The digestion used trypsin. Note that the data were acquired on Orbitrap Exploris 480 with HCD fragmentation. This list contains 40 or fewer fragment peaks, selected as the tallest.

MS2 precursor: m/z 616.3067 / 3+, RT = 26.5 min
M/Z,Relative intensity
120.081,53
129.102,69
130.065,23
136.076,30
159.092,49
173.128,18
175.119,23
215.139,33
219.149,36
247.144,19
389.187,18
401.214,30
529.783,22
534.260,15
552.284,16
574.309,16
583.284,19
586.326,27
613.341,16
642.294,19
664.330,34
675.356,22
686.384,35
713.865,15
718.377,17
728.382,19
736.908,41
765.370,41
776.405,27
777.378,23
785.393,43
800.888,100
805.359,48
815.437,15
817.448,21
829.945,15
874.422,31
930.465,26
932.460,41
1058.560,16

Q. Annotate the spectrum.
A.
175.119 → y1
389.187 → y6++
552.284 → y10++
664.330 → y12++
713.865 → y13++
765.370 → y14++
800.888 → y15++
534.260 → y15+++
874.422 → y16++
583.284 → y16+++
247.144 → b2
219.149 → a2
120.081 → imm. F

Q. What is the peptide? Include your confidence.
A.
- VFACVSHGVLGDMARER (confidence 99%)